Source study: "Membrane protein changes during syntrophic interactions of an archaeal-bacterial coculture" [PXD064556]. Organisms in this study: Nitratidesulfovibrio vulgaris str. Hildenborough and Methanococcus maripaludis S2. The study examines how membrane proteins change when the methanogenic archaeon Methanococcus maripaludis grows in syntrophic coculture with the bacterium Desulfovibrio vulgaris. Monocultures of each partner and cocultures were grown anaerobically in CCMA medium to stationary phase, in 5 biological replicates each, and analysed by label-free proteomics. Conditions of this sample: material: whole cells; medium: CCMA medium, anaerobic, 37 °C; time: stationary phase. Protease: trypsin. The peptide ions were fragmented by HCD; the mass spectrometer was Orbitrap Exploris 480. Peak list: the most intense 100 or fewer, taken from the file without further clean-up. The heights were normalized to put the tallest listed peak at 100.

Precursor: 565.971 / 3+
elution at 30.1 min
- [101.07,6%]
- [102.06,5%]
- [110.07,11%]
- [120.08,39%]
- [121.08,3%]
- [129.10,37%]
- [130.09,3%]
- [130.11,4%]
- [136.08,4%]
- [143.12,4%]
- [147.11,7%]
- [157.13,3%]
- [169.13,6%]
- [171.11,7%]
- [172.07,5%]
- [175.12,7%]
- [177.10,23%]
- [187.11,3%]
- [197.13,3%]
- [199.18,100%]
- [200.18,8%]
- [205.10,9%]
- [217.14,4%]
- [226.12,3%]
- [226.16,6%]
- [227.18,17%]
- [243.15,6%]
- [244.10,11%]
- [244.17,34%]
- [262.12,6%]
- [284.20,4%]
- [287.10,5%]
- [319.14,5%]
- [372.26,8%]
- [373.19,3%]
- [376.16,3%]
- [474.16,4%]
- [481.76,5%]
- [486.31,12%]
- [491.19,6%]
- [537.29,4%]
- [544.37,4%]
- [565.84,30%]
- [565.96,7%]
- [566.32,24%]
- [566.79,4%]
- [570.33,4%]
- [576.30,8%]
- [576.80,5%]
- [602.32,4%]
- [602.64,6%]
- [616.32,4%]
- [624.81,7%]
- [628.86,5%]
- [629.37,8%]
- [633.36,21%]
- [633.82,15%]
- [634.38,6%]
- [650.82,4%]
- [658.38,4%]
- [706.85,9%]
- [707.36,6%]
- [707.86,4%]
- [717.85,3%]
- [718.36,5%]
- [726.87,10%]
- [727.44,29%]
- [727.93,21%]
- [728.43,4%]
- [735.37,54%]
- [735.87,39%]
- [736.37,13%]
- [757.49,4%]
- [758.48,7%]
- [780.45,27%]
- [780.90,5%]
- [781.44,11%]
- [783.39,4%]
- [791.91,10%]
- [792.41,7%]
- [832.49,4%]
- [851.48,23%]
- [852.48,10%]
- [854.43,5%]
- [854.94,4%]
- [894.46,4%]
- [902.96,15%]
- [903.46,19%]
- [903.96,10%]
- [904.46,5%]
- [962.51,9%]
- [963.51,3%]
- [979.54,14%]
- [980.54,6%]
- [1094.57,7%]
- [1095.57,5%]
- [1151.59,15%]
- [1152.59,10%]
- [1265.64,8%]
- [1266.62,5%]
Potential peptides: {"LIGFNGDQAFFNKPK": 0.99}
Modified residues: none | Bond coverage: 13 of 14 | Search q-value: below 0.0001 | Protein: formylmethanofuran dehydrogenase (fmdC, Q6LZW3) | Position in protein: 244-258 | Measured neutral mass: 1694.891 Da
Assignments:
- 101.07: immonium Q
- 120.08: immonium F
- 121.08: immonium F isotope
- 129.10: y1-H2O
- 130.09: y1-NH3
- 130.11: y1-H2O isotope
- 143.12: internal-IG-CO
- 147.11: y1
- 171.11: internal-IG
- 172.07: internal-NG
- 177.10: internal-GF-CO
- 199.18: a2
- 200.18: a2 isotope
- 205.10: internal-GF
- 226.16: y2-H2O
- 227.18: b2
- 243.15: internal-NK
- 244.10: internal-DQ
- 244.17: y2
- 262.12: internal-FN
- 284.20: b3
- 287.10: internal-NGD
- 319.14: internal-GFN
- 372.26: y3
- 376.16: internal-GFNG
- 481.76: y8-NH3 2+
- 486.31: y4
- 537.29: internal-FFNK
- 576.30: y10 2+
- 576.80: y10 2+ isotope
- 624.81: y11-NH3 2+
- 706.85: y12 2+
- 707.36: y12 2+ isotope
- 707.86: y12 2+ 2nd isotope
- 718.36: b13-NH3 2+
- 726.87: b13 2+
- 735.37: y13 2+
- 735.87: y13 2+ isotope
- 736.37: y13 2+ 2nd isotope
- 780.45: y6
- 781.44: y6 isotope
- 783.39: y14-NH3 2+
- 791.91: y14 2+
- 792.41: y14 2+ isotope
- 851.48: y7
- 852.48: y7 isotope
- 962.51: y8-NH3
- 963.51: y8-NH3 isotope
- 979.54: y8
- 980.54: y8 isotope
- 1094.57: y9
- 1095.57: y9 isotope
- 1151.59: y10
- 1152.59: y10 isotope
- 1265.64: y11